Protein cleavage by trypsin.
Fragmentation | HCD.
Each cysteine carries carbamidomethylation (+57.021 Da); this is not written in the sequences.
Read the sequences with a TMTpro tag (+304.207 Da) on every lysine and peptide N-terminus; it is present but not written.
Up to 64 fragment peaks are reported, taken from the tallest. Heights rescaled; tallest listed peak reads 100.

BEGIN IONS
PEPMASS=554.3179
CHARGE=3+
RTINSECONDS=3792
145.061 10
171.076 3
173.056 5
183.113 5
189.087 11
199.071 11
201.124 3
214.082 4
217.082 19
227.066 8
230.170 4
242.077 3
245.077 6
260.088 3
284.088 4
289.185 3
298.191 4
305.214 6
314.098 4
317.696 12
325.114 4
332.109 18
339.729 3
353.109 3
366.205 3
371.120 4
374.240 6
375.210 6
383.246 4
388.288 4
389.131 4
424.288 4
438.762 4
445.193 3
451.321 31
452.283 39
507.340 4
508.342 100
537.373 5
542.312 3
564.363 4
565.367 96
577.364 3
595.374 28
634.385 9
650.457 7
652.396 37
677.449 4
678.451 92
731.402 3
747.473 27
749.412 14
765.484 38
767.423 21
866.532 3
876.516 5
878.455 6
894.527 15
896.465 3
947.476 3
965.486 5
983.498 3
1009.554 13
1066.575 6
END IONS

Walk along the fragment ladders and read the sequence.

A precursor at m/z 554.3179 with charge 3+ means a neutral mass of 1659.932 Da.

y series, read from the C-terminus, beginning at water plus a proton (19.018):
y1 451.321: +432.303 = K(+304.21)
y2 508.342: +57.021 = G
y3 595.374: +87.032 = S
y4 652.396: +57.022 = G
y5 767.423: +115.027 = D
y6 896.465: +129.042 = E
y7 983.498: +87.033 = S
Last y ion to whole peptide (MH+): 677.44 = a gap, not read here

b ions in order from the N-terminus, measured from a proton (1.007):
b1 452.283: +451.276 = F with the terminal +304.21
b2 565.367: +113.084 = L/I
b3 678.451: +113.084 = L/I
b4 765.484: +87.033 = S
b5 894.527: +129.043 = E
b6 1009.554: +115.027 = D
b7 1066.575: +57.021 = G
Interval from the last b ion to the full peptide (MH+ less H2O): 576.35 = a gap, not read here

FLLSEDGSGK matches; calculated mass 1659.933 Da. Note that the steps do not separate L from I.

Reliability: confident, 99%
Peak labels: y1 = 451.321; y2 = 508.342; y3 = 595.374; y3++ = 298.191; y4 = 652.396; y5 = 767.423; y6 = 896.465; y7 = 983.498; b1 = 452.283; b2 = 565.367; b3 = 678.451; b4 = 765.484; b5 = 894.527; b6 = 1009.554; b7 = 1066.575; y3-H2O = 577.364; y3-H2O++ = 289.185; y4-H2O = 634.385; y4-H2O++ = 317.696; y5-H2O = 749.412; y5-H2O++ = 375.210; y6-H2O = 878.455; y7-H2O = 965.486; b4-H2O = 747.473; b5-H2O = 876.516; a1 = 424.288; a2 = 537.373; a3 = 650.457; a5 = 866.532; internal-GS = 145.061; internal-DG = 173.056; internal-LS-H2O = 183.113; internal-SE-CO = 189.087; internal-SE-H2O = 199.071; internal-LS = 201.124; internal-SE = 217.082; internal-ED-H2O = 227.066; internal-DGS-H2O = 242.077; internal-ED = 245.077; internal-DGS = 260.088; internal-SED-H2O = 314.098; internal-SED = 332.109; internal-SEDG = 389.131; internal-LSED = 445.193; cleaved tag = 305.214